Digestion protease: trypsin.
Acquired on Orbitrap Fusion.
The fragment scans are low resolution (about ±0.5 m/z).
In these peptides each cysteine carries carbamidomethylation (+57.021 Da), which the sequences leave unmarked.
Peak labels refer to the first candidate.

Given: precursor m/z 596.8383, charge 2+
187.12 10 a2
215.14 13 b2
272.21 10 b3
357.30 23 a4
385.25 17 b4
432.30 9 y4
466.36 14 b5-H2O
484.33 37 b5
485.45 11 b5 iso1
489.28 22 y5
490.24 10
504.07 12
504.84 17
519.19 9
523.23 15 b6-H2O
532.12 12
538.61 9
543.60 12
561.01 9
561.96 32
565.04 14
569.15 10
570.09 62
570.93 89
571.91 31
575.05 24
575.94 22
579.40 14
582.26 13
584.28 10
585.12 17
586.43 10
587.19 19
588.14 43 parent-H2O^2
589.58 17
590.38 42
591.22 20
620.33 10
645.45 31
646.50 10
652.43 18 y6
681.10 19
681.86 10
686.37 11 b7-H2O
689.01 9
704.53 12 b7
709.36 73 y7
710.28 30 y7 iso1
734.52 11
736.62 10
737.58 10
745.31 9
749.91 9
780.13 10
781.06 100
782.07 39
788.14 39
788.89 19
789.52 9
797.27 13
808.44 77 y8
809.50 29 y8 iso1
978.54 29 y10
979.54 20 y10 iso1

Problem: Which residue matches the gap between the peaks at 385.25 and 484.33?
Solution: It works out to 99.08, which fits valine (V) (residue mass 99.07).

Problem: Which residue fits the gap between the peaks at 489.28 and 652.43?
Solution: gap=163.15; residue=tyrosine (Y); residue mass=163.06

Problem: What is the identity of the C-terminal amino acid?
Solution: Arginine, R.

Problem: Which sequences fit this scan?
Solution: {"TLGIVGYGSIGR": "confident, 99%"}

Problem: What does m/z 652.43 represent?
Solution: Peak m/z 652.43 -> y6: the last 6 residues (YGSIGR), charge 1+.

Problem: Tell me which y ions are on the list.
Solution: y4, y5, y6, y7, y8 and y10.